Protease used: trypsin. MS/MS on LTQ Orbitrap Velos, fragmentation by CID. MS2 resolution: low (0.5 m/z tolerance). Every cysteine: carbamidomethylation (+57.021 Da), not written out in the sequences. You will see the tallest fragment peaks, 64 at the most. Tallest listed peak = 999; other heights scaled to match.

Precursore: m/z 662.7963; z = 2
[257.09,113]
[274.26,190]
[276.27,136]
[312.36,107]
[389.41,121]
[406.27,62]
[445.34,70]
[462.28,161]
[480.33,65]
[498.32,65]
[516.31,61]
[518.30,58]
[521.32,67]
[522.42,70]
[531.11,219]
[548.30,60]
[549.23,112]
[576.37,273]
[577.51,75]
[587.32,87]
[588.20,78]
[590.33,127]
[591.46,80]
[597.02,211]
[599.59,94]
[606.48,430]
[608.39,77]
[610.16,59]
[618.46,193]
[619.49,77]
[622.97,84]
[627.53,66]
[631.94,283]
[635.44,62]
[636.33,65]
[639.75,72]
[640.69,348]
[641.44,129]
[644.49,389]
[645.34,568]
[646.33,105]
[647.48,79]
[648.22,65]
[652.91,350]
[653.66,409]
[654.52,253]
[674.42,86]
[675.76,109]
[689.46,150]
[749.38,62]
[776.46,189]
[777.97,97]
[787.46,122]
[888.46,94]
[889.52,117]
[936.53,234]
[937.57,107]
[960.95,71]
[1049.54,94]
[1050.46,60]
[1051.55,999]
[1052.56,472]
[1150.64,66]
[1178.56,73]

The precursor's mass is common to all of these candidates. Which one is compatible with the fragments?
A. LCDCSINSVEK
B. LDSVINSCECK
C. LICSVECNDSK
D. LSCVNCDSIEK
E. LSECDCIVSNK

The answer is A, LCDCSINSVEK. Matched b and y ions by option: 15 for A, 4 for B, 5 for C, 7 for D and 3 for E.

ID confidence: secure, 99%
Marked peaks: b2 at 274.26, y2 at 276.27, y4-NH3 at 445.34, y4 at 462.28, a4 at 521.32, b4 at 549.23, y5 at 576.37, y5 M+1 at 577.51, y10++ at 606.48, a5 at 608.39, b5 at 636.33, precursor-H2O++ at 653.66, y6 at 689.46, b6 at 749.38, y7 at 776.46, y8 at 936.53, y8 M+1 at 937.57, b9 at 1049.54, b9 M+1 at 1050.46, y9 at 1051.55, y9 M+1 at 1052.56, a10 at 1150.64, b10 at 1178.56